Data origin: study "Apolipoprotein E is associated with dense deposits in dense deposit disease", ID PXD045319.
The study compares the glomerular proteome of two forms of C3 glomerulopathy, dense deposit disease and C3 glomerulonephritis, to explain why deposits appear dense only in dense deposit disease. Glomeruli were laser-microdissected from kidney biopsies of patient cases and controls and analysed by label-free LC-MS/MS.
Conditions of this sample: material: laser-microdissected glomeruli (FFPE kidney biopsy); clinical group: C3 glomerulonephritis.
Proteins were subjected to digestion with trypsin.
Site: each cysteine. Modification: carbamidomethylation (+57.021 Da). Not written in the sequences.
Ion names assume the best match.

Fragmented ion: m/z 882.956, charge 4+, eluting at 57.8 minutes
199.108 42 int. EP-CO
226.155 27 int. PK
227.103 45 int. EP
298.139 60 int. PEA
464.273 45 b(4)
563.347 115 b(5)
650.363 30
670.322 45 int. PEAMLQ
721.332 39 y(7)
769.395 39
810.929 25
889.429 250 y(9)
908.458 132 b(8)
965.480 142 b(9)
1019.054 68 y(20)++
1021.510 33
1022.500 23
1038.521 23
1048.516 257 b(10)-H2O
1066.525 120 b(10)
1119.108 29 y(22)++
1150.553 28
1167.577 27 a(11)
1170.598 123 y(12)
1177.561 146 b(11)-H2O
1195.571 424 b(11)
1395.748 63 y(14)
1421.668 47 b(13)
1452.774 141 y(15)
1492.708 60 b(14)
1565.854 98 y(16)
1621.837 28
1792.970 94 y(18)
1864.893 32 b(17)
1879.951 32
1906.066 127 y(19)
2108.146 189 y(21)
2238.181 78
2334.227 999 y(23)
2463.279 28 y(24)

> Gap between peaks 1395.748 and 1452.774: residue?
The spacing of 57.026 matches glycine (G), whose residue mass is 57.021.

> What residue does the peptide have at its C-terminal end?
The residue is lysine (K).

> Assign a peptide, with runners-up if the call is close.
ARVHVSEEGTEPEAMLQVLGPKPALPAGTEDTAK (0.98)

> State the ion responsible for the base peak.
The ion y(23) accounts for m/z 2334.227: the last 23 residues (PEAMLQVLGPKPALPAGTEDTAK), charge 1+.

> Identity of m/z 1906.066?
The signal at m/z 1906.066 corresponds to y(19), namely the last 19 residues (LQVLGPKPALPAGTEDTAK), charge 1+.

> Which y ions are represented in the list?
y7, y9, y12, y14, y15, y16, y18, y19, y20, y21, y22, y23 and y24.

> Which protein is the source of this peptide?
Gelsolin (GSN, P06396), residues 256 to 289.